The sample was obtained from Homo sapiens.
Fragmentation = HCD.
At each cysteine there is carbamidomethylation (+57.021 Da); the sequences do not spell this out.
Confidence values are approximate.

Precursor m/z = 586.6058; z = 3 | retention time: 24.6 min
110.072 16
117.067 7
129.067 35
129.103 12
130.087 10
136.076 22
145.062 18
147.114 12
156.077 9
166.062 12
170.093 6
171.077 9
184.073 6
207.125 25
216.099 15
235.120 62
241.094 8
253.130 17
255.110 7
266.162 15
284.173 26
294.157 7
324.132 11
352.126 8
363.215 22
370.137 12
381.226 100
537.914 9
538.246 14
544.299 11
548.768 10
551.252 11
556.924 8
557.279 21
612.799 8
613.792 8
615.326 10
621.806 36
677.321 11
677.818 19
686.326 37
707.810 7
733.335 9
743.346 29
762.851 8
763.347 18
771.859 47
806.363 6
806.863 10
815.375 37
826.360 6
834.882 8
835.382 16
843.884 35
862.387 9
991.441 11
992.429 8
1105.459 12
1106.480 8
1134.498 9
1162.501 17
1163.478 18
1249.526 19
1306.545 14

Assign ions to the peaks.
[(147.114, "y_1"), (284.173, "y_2"), (381.226, "y_3"), (615.326, "y_5"), (557.279, "y_9++"), (621.806, "y_10++"), (686.326, "y_11++"), (743.346, "y_12++"), (771.859, "y_13++"), (815.375, "y_14++"), (843.884, "y_15++"), (129.067, "b_2"), (216.099, "b_3"), (129.103, "y_1-H2O"), (130.087, "y_1-NH3"), (266.162, "y_2-H2O"), (363.215, "y_3-H2O"), (548.768, "y_9-NH3++"), (612.799, "y_10-H2O++"), (677.321, "y_11-H2O++"), (677.818, "y_11-NH3++"), (762.851, "y_13-H2O++"), (763.347, "y_13-NH3++"), (806.863, "y_14-NH3++"), (834.882, "y_15-H2O++"), (255.110, "b_4-H2O"), (370.137, "b_5-NH3"), (117.067, "int GS-CO"), (145.062, "int GS"), (207.125, "int PH-CO"), (235.120, "int PH"), (110.072, "immonium H"), (136.076, "immonium Y")]

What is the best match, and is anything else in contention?
AGSGNEENRNNAYPHK, probability 0.99

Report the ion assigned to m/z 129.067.
You are looking at b_2 at m/z 129.067, which corresponds to the first 2 residues (AG), charge 1+.

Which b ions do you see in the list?
b2 and b3.

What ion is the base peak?
The identity of the m/z 381.226 peak is y_3: the last 3 residues (PHK), charge 1+.